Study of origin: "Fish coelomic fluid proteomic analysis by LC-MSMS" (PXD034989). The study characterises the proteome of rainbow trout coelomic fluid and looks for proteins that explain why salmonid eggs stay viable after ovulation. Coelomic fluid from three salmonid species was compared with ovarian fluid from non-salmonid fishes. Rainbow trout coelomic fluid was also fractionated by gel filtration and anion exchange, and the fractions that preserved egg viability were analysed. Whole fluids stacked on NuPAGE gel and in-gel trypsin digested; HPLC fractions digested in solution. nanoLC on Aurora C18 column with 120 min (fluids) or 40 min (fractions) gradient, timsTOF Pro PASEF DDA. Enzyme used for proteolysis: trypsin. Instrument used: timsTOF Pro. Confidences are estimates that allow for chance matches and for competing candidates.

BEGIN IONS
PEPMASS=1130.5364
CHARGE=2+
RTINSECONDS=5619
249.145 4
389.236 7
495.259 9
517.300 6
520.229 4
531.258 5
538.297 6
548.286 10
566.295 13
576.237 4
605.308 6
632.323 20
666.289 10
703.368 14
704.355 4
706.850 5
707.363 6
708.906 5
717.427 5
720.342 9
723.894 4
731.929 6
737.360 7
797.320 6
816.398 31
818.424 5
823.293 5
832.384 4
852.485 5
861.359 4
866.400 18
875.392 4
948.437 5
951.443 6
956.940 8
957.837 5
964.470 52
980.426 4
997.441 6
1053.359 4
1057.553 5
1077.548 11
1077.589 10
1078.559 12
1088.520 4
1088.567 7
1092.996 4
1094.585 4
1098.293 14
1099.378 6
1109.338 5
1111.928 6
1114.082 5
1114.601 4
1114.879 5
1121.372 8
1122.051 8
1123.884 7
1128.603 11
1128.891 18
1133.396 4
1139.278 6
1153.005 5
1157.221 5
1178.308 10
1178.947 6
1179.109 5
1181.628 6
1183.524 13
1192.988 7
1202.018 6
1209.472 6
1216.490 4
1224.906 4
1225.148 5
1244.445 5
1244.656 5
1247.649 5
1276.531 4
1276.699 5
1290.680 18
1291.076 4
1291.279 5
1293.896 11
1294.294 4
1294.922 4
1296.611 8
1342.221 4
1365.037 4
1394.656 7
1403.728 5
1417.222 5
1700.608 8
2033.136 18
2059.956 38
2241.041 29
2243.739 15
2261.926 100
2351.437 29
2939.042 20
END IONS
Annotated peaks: 389.236 [y3 +IEK]; 517.300 [y4 +Q]; 632.323 [y5 +D]; 703.368 [y6 +A]; 964.470 [y8 +FN]; 1077.548 [y9 +I]; 1394.656 [y11 +MW]; 956.940 [y16 2+]; 2059.956 [y17 +F]; 495.259 [b4]; 566.295 [b5 +A]; 737.360 [b7 +GN]; 866.400 [b8 +E]; 997.441 [b9 +M]; 1183.524 [b10 +W]; 1296.611 [b11 +I]; 948.437 [y16-NH3 2+]; 548.286 [b5-H2O]; 605.308 [b6-H2O]; 720.342 [b7-NH3]; 980.426 [b9-NH3]; 538.297 [a5]; 1078.559 [y9 isotope]
Interpretation: TVFFAGNEMWIFNADQIEK - 99%
Modifications: none
Theoretical neutral mass: 2259.0670 Da
Bonds covered: 13 of 18
Observed mass: 2259.058 Da
Order not shown by the fragments: T1-V2, G6-N7, F12-N13, I17-K19